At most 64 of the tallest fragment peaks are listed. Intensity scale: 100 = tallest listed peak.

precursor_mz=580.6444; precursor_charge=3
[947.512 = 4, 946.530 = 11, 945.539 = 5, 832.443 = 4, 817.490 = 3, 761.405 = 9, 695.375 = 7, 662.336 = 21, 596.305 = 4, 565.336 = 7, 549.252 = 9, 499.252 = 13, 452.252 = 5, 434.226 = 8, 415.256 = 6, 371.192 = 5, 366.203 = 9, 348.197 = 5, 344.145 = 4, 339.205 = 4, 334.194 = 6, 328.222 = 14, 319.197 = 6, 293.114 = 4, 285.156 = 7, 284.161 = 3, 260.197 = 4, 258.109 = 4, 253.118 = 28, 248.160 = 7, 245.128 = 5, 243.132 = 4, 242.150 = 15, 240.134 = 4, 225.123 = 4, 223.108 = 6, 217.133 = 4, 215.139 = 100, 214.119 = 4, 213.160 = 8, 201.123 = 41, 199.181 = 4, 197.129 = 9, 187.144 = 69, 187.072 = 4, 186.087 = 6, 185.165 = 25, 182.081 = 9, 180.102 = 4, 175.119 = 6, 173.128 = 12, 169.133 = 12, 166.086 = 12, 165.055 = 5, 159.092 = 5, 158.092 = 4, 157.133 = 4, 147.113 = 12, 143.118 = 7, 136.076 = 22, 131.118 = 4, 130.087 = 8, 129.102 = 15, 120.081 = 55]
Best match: LQEQPVVNAVIDDATK - 99%
Modifications: none
Molecular formula: C75H126N20O27
Calculated monoisotopic mass: 1738.9101 Da
Intensity explained: 20%
Bond coverage: 13 of 15
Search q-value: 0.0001
Protein: Dihydrolipoyllysine-residue succinyltransferase component of 2-oxoglutarate dehydrogenase complex, mitochondrial (Dlst, Q9D2G2)
Residues: 293-308
Protein's organism: Mus musculus
Termini: one end was not made by the enzyme
Stretches of unproven order: L1-Q2, V7-N8
What each peak is:
ion	m/z
y(1)-H2O+	129.10
y(1)-NH3+	130.09
y(1)+	147.11
b(2)-NH3+	225.12
b(2)+	242.15
y(2)+	248.16
y(3)+	319.20
b(3)+	371.19
y(4)+	434.23
b(4)+	499.25
y(5)+	549.25
b(5)+	596.31
y(6)+	662.34
b(6)+	695.38
y(7)+	761.41
y(8)+	832.44

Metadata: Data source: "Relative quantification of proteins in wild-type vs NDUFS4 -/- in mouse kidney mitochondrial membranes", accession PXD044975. This one is from Mus musculus. Experimental condition: material: kidney mitochondrial membranes; genotype: Ndufs4 knockout (-/-); health: Leigh syndrome model; time: age 4-5 weeks. Protease used: trypsin. The mass spectrometer used was Q Exactive HF, with HCD as the fragmentation method.